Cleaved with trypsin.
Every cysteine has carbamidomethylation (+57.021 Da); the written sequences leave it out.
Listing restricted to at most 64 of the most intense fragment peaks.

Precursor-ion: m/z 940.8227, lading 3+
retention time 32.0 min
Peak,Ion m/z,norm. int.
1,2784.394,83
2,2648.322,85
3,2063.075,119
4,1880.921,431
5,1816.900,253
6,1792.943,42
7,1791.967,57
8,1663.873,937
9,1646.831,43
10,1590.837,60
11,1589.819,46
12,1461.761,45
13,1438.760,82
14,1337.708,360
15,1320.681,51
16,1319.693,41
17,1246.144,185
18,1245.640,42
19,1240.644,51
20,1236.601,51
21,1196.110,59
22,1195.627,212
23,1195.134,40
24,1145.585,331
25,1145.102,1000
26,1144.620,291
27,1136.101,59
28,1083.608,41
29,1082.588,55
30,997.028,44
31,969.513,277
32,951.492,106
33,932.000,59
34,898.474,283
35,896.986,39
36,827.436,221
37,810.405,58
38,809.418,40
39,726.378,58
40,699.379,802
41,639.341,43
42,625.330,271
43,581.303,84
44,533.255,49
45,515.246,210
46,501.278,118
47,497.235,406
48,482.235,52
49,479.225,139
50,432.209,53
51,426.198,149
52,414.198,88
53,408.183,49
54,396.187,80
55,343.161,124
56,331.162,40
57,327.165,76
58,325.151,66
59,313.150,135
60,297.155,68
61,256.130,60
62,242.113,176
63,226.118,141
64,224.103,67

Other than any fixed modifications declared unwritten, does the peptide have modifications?
The answer is no.

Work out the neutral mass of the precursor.
From (m/z − 1.00728) × 3 we get 2819.446 Da.

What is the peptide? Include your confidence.
ATSATTPQAEAKPQTPGTLAAQPTPQTR
How sure: 99%

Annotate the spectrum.
1663.873	y16
699.379	y6
497.235	int. PQAEA
1337.708	y13
1144.620	y22++
898.474	y8
969.513	y9
625.330	int. PQAEAK
827.436	y7
515.246	b6-H2O
242.113	b3-H2O
426.198	int. PQAE
226.118	int. PQ
313.150	b4-H2O
2063.075	y20
501.278	y4
951.492	y9-H2O
414.198	b5-H2O
2648.322	y26
1438.760	y14
327.165	int. TPQ
297.155	int. PQA
256.130	int. TPG
932.000	y18++
1136.101	y22-NH3++
810.405	y7-NH3
1791.967	y17
1082.588	y10
432.209	b5
1236.601	b13-H2O
1240.644	y12
1320.681	y13-NH3
533.255	b6
1646.831	y16-NH3
1245.640	y24++
1319.693	y13-H2O
809.418	y7-H2O
331.162	b4
1195.134	y23++

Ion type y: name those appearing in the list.
y4, y6, y7, y8, y9, y10, y12, y13, y14, y16, y17, y18, y20, y22, y23, y24 and y26.

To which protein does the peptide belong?
SWR1-complex protein 3 domain-containing protein (SMACR_07455, A0A8S8ZGD9), residues 225 to 252.